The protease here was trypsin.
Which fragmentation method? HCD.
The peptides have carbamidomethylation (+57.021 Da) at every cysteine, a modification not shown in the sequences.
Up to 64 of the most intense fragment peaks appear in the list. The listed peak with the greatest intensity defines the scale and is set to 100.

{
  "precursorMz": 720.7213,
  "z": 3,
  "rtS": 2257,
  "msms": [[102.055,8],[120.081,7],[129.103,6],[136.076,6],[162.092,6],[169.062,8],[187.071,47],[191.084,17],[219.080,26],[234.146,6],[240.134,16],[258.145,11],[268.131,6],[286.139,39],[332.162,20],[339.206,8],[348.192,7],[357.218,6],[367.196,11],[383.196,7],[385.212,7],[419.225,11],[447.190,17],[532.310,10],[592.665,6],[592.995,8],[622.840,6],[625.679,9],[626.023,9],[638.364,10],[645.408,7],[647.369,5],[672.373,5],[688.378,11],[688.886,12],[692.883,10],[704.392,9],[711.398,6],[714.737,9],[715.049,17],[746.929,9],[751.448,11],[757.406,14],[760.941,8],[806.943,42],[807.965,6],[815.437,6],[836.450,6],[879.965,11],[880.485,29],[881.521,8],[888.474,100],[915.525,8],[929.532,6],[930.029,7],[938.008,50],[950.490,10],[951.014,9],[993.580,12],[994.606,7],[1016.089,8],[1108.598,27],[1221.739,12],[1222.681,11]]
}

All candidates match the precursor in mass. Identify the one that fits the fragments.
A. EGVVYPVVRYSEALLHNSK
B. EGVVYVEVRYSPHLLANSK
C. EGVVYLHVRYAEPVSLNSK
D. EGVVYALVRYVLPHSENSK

B fits best. b and y ions matched: 8 for A, 12 for B, 10 for C and 8 for D.

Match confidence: near certain
Peak assignments: y2 +SK = 234.15, y3 +N = 348.19, y4 +A = 419.23, y5 +L = 532.31, y12++ = 692.88, y13++ +E = 757.41, y14++ +V = 806.94, y15++ +Y = 888.47, y16++ +V = 938.01, y16+++ = 625.68, b2 +EG = 187.07, b3 +V = 286.14, b4 +V = 385.21, y1-H2O = 129.10, y15-NH3++ = 879.97, b2-H2O = 169.06, b3-H2O = 268.13, b4-H2O = 367.20, a1 = 102.06, a3 = 258.15, precursor-NH3+++ = 715.05, immonium Y = 136.08